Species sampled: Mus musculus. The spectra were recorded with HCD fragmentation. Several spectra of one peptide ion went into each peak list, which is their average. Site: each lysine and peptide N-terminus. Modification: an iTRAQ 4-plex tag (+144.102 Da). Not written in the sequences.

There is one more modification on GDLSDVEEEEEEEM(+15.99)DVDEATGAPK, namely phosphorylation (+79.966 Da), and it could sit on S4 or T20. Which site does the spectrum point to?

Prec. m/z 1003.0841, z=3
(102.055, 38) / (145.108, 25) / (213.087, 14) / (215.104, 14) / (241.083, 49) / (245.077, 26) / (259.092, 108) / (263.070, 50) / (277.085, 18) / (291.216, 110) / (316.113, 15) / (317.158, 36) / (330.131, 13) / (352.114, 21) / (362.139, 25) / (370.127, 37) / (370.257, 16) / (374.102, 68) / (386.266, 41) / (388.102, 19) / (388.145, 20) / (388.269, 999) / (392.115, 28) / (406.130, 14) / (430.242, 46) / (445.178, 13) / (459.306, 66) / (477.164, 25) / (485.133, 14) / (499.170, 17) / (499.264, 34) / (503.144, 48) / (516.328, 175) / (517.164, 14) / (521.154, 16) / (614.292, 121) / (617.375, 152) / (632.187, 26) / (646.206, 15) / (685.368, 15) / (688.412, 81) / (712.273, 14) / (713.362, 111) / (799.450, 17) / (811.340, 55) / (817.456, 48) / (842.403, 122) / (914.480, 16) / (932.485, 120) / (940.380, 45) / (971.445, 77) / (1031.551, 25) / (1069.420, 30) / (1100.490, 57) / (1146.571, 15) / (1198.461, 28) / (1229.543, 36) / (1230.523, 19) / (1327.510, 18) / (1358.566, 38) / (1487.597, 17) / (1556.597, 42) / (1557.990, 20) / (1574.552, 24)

S4 fits y(5)+ at 617.375, y(6)+ at 688.412 and y(8)+ at 932.485; the alternative, T20, fails to. Site assignment: S4 (GDLS(+79.97)DVEEEEEEEM(+15.99)DVDEATGAPK).

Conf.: very strong
Peak identities:
y(2)+ 388.269
y(4)+ 516.328
y(5)+ 617.375
b(7)-H3PO4+ 842.403
b(5)-H3PO4+ 614.292
y(8)+ 932.485
b(6)-H3PO4+ 713.362
y(1)+ 291.216
EE internal 259.092
y(6)+ 688.412
b(8)-H3PO4+ 971.445
EM(+15.99)D-H2O internal 374.102
y(3)+ 459.306
b(9)-H3PO4+ 1100.490
b(6)+ 811.340
M(+15.99)D internal 263.070
EE-H2O internal 241.083
y(7)+ 817.456
b(3)+ 430.242
b(7)+ 940.380
immonium E 102.055
b(11)-H3PO4+ 1358.566
b(2)+ 317.158
b(10)-H3PO4+ 1229.543
b(4)-H3PO4+ 499.264
b(8)+ 1069.420
EM(+15.99)D internal 392.115
b(9)+ 1198.461
DE internal 245.077
M(+15.99)DV internal 362.139
tag ion 145.108
y(9)+ 1031.551
M(+15.99)DVD internal 477.164
b(10)+ 1327.510
EM(+15.99) internal 277.085
y(7)-H2O+ 799.450
EEM(+15.99)D internal 521.154
y(2)-H2O+ 370.257
y(8)-H2O+ 914.480
DEA internal 316.113
y(10)+ 1146.571
b(5)+ 712.273
EEM(+15.99) internal 406.130
DV internal 215.104
DVD internal 330.131